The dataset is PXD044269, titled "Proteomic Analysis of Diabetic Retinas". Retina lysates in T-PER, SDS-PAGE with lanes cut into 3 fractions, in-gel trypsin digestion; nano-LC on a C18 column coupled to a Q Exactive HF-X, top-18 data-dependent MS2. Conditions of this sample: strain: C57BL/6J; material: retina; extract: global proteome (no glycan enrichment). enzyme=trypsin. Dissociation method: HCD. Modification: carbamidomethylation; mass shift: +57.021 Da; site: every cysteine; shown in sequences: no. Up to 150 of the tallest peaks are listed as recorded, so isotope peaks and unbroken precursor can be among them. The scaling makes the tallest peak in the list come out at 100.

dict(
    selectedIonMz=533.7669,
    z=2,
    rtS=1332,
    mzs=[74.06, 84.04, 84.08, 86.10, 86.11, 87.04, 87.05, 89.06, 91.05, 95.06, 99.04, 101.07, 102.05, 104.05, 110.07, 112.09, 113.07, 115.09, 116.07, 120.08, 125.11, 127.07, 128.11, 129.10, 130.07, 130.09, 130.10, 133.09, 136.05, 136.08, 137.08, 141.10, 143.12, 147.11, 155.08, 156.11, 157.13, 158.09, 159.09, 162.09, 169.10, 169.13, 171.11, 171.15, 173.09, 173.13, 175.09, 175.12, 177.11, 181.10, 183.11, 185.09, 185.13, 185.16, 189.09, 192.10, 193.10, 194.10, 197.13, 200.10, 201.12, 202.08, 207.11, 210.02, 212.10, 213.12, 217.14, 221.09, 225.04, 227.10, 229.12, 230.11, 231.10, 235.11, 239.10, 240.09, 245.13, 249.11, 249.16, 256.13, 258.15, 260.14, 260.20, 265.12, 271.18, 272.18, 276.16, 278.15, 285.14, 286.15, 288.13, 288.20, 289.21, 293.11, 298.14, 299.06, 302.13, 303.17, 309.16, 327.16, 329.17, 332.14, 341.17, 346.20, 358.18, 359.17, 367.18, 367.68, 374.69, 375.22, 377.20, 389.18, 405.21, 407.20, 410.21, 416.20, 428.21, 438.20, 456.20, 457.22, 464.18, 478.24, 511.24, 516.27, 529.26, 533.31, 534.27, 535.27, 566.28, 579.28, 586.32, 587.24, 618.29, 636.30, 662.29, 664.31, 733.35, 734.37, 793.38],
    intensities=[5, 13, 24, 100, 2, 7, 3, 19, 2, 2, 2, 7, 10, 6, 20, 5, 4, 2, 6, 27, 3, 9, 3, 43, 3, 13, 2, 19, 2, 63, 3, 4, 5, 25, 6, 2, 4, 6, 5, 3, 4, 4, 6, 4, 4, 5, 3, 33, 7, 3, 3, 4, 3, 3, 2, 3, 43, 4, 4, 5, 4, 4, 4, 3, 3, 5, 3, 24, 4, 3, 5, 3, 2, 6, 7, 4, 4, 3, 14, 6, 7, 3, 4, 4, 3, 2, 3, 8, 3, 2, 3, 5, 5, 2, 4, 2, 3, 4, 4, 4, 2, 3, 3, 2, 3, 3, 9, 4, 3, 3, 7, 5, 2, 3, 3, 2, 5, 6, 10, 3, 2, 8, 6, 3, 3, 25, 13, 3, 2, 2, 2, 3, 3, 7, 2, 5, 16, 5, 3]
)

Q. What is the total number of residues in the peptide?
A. Residues: 10.

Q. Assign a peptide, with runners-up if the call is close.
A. GYLPGTAEMK (99%)

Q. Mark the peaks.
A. 86.10 [immonium L/I], 136.08 [immonium Y], 129.10 [y1-H2O], 193.10 [a2], 147.11 [y1], 84.08 [immonium K-NH3], 221.09 [b2], 733.35 [y7], 84.04 [immonium E-H2O], 130.09 [y1-NH3], 456.20 [int(PGTAE)], 102.05 [immonium E], 367.18 [y7^2], 278.15 [y2], 636.30 [y6], 104.05 [immonium M], 256.13 [int(PGT)], 74.06 [immonium T], 327.16 [int(PGTA)], 367.68 [y7^2 iso1], 194.10 [a2 iso1], 137.08 [immonium Y iso1], 407.20 [y3], 230.11 [int(GTA)], 302.13 [int(TAE)], 212.10 [int(GTA-H2O)], 618.29 [y6-H2O], 358.18 [y7-H2O^2], 260.14 [y2-H2O], 130.10 [y1-H2O iso1], 579.28 [y5]

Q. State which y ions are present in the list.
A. y1, y2, y3, y5, y6 and y7.